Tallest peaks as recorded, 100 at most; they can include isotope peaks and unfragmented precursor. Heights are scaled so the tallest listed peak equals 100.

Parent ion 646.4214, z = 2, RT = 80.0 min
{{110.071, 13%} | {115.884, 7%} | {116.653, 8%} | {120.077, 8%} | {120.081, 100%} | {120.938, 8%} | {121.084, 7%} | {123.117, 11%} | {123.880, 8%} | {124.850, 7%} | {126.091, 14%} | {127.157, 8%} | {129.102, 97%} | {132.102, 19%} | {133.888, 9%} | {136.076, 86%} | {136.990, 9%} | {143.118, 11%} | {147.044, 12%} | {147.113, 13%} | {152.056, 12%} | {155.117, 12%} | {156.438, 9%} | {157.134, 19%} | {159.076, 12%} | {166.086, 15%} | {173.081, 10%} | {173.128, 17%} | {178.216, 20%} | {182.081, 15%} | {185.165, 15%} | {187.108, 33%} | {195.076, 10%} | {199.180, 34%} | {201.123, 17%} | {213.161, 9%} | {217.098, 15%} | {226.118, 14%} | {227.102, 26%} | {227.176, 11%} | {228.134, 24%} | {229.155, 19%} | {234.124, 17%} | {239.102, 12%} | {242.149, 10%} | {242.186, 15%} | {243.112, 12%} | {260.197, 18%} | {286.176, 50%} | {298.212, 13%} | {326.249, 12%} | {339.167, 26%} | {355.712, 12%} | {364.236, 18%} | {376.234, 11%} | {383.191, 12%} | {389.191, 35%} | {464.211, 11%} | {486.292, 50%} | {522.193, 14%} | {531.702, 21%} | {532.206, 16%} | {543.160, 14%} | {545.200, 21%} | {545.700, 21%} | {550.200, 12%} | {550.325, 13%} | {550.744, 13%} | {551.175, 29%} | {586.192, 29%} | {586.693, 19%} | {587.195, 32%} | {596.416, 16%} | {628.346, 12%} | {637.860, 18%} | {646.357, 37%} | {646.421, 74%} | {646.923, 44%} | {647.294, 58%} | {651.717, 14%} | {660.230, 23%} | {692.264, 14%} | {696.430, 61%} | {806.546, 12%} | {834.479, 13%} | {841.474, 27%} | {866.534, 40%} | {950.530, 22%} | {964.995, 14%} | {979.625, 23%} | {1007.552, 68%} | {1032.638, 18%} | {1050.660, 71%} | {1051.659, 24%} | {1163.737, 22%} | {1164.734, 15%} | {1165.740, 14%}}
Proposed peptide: KIALGIPLPEIK
Confidence: 99%
Mods: none
Elemental formula: C62H110N14O15
Calculated mass: 1290.8275 Da
Intensity explained: 29%
Protein: Carbamoyl-phosphate synthase [ammonia], mitochondrial (CPS1, P31327)
Protein positions: 740-751
Species: Homo sapiens
Measured neutral mass: 1290.828 Da
Order not fixed by the main ion series: G5-I6, P7-L8, P9-E10
Labelled peaks: [(129.102, "y1-H2O"), (646.421, "precursor++"), (1050.660, "y10"), (696.430, "y6"), (486.292, "y4"), (646.923, "precursor++ isotope"), (866.534, "y8"), (1051.659, "y10 isotope"), (979.625, "y9"), (1163.737, "y11"), (260.197, "y2"), (1032.638, "b10"), (596.416, "b6"), (242.186, "b2"), (1164.734, "y11 isotope"), (1165.740, "y11 2nd isotope"), (147.113, "y1"), (806.546, "b8")]

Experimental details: The sample is from Homo sapiens. The sample: extract: HLA-I bound peptides (immunoprecipitation). There was no protease digestion in this experiment. Fragmentation by HCD; spectra measured on Orbitrap Fusion Lumos.